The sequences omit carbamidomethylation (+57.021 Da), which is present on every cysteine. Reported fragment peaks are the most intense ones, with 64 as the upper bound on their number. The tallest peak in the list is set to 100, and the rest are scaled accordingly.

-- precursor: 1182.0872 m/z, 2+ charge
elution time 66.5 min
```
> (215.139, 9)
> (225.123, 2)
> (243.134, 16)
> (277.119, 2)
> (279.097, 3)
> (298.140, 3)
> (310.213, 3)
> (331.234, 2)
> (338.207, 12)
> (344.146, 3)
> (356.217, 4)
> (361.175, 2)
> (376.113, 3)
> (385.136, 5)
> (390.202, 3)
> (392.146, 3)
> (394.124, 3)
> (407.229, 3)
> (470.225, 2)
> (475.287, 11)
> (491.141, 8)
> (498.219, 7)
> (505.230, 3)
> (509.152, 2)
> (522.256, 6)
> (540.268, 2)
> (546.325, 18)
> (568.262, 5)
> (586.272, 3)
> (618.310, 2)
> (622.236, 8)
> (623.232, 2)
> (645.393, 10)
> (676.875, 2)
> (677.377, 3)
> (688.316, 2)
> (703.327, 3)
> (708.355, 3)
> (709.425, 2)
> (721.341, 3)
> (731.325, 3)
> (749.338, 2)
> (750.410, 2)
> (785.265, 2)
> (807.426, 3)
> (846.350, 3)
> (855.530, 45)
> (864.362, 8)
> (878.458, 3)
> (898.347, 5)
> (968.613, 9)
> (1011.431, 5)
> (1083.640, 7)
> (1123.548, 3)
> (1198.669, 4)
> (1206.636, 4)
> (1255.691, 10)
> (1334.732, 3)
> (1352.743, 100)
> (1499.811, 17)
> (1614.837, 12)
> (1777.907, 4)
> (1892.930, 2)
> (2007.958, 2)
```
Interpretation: ELLS[+27.9949]DYDFPGDDIPIVAGSALK
Conf.: 90%
Alternatives: n/a
Molecular formula: C107H163N23O37
Calculated mass: 2362.1580 Da
Bond coverage: 16 of 21
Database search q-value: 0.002
Protein's organism: Synechocystis sp.
Precursor neutral mass: 2362.160 Da
Explained peaks: y(14) (1352.743); y(9) (855.530); y(6) (546.325); y(15) (1499.811); b(2) (243.134); y(16) (1614.837); b(3)-18 (338.207); y(5) (475.287); y(7) (645.393); y(13) (1255.691); a(2) (215.139); y(10) (968.613); b(7) (864.362); int. PGDDI (498.219); y(11) (1083.640); int. PGDD (385.136); b(5)-18 (568.262); b(8) (1011.431); y(17) (1777.907); b(3) (356.217); y(12) (1198.669); int. LS[+27.9949]D (344.146); y(14)-18 (1334.732); int. S[+27.9949]DY (394.124); int. PIV (310.213); int. DY (279.097); y(14)(2+) iso1 (677.377); b(7)-18 (846.350); int. S[+27.9949]DY-18 (376.113); b(5) (586.272); a(6) (721.341); b(6)-18 (731.325); y(15)(2+) (750.410); y(19) (2007.958); y(14)(2+) (676.875); int. S[+27.9949]DYD (509.152); y(3) (331.234); b(2)-18 (225.123); y(18) (1892.930); b(6) (749.338)

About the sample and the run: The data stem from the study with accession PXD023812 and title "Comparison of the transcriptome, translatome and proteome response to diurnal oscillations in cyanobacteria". The biological source of the sample is Synechocystis sp. PCC 6803 substr. GT-I. Recorded for this sample: strain: PCC 6803 substrain GT-I; material: cells; medium: BG-11; setting: turbidostat photobioreactor, artificial day-night light regime, 7% CO2. Digestion: trypsin. For these measurements the instrument was Q Exactive HF and fragmentation was done by HCD.